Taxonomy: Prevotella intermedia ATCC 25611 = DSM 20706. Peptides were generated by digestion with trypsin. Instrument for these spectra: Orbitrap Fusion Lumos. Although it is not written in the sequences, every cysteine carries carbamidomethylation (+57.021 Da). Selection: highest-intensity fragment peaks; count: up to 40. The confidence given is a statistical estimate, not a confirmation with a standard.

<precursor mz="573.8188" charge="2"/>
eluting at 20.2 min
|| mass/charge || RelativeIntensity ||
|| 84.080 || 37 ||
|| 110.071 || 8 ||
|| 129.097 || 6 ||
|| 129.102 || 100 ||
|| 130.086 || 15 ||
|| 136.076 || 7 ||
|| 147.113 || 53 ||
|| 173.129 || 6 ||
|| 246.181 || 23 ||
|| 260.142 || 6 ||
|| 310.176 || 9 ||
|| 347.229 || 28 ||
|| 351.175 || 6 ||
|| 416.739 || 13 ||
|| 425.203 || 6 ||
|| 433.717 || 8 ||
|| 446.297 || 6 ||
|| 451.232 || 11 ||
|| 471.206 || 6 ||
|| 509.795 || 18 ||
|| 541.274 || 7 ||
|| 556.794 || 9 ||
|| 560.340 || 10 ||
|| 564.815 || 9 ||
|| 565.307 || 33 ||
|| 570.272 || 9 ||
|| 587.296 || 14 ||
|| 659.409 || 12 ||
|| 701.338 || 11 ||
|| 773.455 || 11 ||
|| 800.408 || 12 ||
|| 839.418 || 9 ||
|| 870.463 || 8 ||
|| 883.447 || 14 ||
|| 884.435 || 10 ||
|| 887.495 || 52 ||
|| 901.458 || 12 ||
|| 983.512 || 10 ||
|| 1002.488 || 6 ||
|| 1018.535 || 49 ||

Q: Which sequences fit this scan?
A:
1. KMNNVNVTVK	high, 99%

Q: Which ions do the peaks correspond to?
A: 84.080 (immonium K-NH3), 129.102 (y1-H2O), 130.086 (y1-NH3), 147.113 (y1), 246.181 (y2), 260.142 (b2), 347.229 (y3), 351.175 (b6^2), 446.297 (y4), 451.232 (b8^2), 471.206 (b4-NH3), 560.340 (y5), 564.815 (p-H2O^2), 565.307 (p-NH3^2), 570.272 (b5-NH3), 587.296 (b5), 659.409 (y6), 701.338 (b6), 773.455 (y7), 800.408 (b7), 870.463 (y8-NH3), 883.447 (b8-H2O), 884.435 (b8-NH3), 887.495 (y8), 901.458 (b8), 1018.535 (y9)

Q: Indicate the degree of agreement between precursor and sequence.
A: Error in ppm: +0.3 (calculated m/z 573.8186).

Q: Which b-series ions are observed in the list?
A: b2, b5, b6, b7 and b8.

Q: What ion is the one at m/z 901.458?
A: At m/z 901.458: b8, corresponding to the first 8 residues (KMNNVNVT), charge 1+.

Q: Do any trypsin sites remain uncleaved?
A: Yes; the enzyme missed 1, after K1.